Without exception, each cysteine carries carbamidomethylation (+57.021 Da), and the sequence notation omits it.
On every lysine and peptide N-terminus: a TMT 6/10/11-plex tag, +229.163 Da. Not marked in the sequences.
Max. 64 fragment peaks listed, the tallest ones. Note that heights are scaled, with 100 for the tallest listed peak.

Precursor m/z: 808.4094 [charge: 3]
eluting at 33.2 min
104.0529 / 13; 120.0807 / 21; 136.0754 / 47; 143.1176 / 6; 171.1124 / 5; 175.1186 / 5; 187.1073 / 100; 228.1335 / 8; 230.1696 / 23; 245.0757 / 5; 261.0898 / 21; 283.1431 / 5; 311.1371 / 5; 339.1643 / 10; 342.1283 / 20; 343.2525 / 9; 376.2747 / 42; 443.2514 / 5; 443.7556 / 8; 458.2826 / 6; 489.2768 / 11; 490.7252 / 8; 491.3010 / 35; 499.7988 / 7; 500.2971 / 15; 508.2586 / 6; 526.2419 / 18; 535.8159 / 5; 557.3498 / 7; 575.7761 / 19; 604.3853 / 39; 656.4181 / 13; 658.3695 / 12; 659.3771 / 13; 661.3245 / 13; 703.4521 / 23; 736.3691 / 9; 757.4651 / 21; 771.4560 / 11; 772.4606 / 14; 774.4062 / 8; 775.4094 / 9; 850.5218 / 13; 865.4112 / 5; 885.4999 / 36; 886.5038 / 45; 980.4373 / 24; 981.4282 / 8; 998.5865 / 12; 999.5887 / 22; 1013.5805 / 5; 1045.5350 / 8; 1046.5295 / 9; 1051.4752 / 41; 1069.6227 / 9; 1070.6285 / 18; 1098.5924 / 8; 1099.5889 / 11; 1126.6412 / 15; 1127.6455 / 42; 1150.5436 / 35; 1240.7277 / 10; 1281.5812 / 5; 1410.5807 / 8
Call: YDLDEDAVMEYFVLDK
Probability: 0.99
Theoretical neutral mass: 2422.2020 Da | Error: +1.8 ppm | Intensity explained: 36% | Bonds covered: 13 of 15 | Stretches of unproven order: Y1-D2, L3-D4
Annotated peaks: 104.0529: immonium M | 120.0807: immonium F | 136.0754: immonium Y | 230.1696: tag ion | 376.2747: y1 | 491.3010: y2 | 508.2586: b2 | 604.3853: y3 | 703.4521: y4 | 736.3691: b4 | 850.5218: y5 | 865.4112: b5 | 980.4373: b6 | 1013.5805: y6 | 1051.4752: b7 | 1150.5436: b8 | 1281.5812: b9

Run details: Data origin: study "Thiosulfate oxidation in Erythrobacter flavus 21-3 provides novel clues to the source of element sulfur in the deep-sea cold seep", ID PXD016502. Taxon: Qipengyuania flava. enzyme=trypsin. The fragmentation method was HCD, and the measurements were made on Q Exactive Plus.